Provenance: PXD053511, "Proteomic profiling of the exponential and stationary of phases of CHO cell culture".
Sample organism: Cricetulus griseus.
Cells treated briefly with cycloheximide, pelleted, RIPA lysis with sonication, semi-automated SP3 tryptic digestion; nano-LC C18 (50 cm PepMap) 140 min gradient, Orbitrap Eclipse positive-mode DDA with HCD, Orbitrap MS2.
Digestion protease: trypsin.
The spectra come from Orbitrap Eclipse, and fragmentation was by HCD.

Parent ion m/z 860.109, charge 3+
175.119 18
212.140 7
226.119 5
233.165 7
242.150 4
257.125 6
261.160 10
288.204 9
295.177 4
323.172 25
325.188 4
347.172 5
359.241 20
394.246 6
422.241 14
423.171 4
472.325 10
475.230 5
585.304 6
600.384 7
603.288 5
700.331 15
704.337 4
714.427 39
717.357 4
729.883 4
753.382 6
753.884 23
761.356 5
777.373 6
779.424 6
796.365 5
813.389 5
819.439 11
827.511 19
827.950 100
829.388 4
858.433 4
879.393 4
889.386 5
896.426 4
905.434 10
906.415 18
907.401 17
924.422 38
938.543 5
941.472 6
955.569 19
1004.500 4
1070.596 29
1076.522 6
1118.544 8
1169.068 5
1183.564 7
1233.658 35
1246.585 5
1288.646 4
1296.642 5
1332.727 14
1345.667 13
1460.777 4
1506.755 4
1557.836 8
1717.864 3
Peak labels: 175.119 (y1), 288.204 (y2), 359.241 (y3), 472.325 (y4), 600.384 (y5), 714.427 (y6), 827.511 (y7), 955.569 (y8), 1070.596 (y9), 1233.658 (y10), 1332.727 (y11), 1460.777 (y12), 1557.836 (y13), 779.424 (y13^2), 827.950 (y14^2), 347.172 (b3), 475.230 (b4), 603.288 (b5), 704.337 (b6), 761.356 (b7), 924.422 (b8), 1246.585 (b11), 938.543 (y8-NH3), 819.439 (y14-NH3^2), 906.415 (b8-H2O), 907.401 (b8-NH3), 896.426 (a8), 226.119 (int. PQ), 242.150 (int. QI), 257.125 (int. QQ), 323.172 (int. PPQ), 325.188 (int. PQV), 422.241 (int. PPQV), 585.304 (int. PPQVY), 700.331 (int. PPQVYD)
Possible peptides:
#1 FAQQQTGYPPQVYDQINQIAIR, 0.99
Mods: none | Chemical formula: C116H176N32O35 | Explained intensity: 75% | Backbone bonds with an ion: 19 of 21 | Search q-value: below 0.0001 | Neutral mass: 2577.305 Da | Residues whose order the peaks leave open: F1-Q3